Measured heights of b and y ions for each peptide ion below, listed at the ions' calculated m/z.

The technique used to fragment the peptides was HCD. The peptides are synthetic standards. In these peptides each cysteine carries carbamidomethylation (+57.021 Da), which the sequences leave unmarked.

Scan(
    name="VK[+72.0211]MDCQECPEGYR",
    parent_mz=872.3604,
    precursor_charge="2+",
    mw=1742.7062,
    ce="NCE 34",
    Mz=np.array([175.1190, 300.1918, 338.1823, 395.2037, 431.2323, 519.7191, 524.2463, 546.2592, 621.2991, 1313.4885]),
    intensity=np.array([26, 100, 7, 47, 11, 2, 6, 6, 85, 34]),
    assignment=["y1", "b2", "y2", "y3", "b3", "y8^2", "y4", "b4", "y5", "y10"]
)

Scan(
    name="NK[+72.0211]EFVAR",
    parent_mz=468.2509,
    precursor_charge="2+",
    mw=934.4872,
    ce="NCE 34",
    Mz=np.array([175.1190, 246.1561, 311.1714, 315.1663, 345.2245, 411.2294, 444.2089, 492.2929, 591.2773, 621.3355, 821.4516]),
    intensity=np.array([30, 18, 1, 27, 18, 3, 7, 68, 1, 100, 13]),
    assignment=["y1", "y2", "y5^2", "b2", "y3", "y6^2", "b3", "y4", "b4", "y5", "y6"]
)

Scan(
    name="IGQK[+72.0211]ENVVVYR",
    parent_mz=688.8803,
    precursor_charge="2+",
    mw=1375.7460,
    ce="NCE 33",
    Mz=np.array([171.1128, 175.1190, 299.1714, 338.1823, 437.2507, 499.2875, 536.3191, 635.3875, 749.4304, 878.4730, 1078.5891, 1263.6692]),
    intensity=np.array([16, 100, 11, 29, 12, 8, 20, 11, 21, 47, 44, 17]),
    assignment=["b2", "y1", "b3", "y2", "y3", "b4", "y4", "y5", "y6", "y7", "y8", "y10"]
)

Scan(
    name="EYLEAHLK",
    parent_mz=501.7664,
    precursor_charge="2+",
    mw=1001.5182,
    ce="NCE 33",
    Mz=np.array([147.1128, 260.1969, 293.1132, 355.7134, 397.2558, 468.2929, 535.2399, 597.3355, 710.4196]),
    intensity=np.array([100, 42, 21, 10, 30, 65, 9, 95, 70]),
    assignment=["y1", "y2", "b2", "y6^2", "y3", "y4", "b4", "y5", "y6"]
)